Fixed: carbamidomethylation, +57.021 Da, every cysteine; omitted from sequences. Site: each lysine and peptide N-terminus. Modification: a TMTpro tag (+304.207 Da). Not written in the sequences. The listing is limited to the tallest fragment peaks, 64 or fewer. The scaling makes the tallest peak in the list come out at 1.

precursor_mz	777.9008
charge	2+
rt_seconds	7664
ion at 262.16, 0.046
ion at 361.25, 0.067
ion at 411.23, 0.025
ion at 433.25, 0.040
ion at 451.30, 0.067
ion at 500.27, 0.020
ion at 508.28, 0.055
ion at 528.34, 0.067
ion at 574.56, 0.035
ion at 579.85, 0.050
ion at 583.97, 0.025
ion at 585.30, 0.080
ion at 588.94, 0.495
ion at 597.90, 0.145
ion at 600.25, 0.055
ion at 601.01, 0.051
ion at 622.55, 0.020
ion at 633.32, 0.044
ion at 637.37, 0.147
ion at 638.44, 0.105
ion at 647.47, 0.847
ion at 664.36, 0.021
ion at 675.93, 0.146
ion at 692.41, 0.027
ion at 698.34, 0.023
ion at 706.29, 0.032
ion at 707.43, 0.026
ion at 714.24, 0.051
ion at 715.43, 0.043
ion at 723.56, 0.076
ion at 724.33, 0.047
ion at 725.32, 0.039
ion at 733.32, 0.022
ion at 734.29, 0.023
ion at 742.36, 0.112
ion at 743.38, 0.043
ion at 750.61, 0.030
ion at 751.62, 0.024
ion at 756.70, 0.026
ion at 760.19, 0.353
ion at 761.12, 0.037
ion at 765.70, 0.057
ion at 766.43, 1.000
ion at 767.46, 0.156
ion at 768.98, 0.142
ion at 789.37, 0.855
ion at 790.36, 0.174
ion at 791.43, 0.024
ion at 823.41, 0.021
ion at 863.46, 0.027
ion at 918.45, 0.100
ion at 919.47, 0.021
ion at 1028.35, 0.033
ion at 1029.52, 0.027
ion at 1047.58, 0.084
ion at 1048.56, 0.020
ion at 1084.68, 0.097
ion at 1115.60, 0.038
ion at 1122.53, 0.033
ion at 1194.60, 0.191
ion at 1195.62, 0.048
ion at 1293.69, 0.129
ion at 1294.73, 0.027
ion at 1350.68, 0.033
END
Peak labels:
766.43: b4
789.37: y7
1194.60: b8
790.36: y7 M+1
767.46: b4 M+1
637.37: b3
768.98: precursor-H2O++
1293.69: b9
918.45: y8
1047.58: b7
361.25: y3
508.28: y4
1195.62: b8 M+1
262.16: y2
433.25: b1
1350.68: b10
1122.53: y10
863.46: b5
1294.73: b9 M+1
692.41: y6
919.47: y8 M+1
1048.56: b7 M+1
Peptide call: QGFEPPSFVGW
Conf.: 0.99
Alternative assignments: n/a
Monoisotopic mass: 1553.7839 Da
Observed mass: 1553.787 Da
Specificity: one end was not made by the enzyme
Order not shown by the fragments: G2-F3, P6-S7

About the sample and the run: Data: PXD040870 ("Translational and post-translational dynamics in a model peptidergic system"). This one is from Rattus norvegicus. Recorded for this sample: strain: Sprague Dawley; material: supraoptic nucleus (neuronal cell bodies); group: treatments mixed within TMT plex: control and 48 h water deprivation; fraction: 12. Enzyme used for proteolysis: trypsin. Instrument: Orbitrap Fusion Lumos; fragmentation: CID. Fragment masses are of low resolution, good to about 0.5 m/z.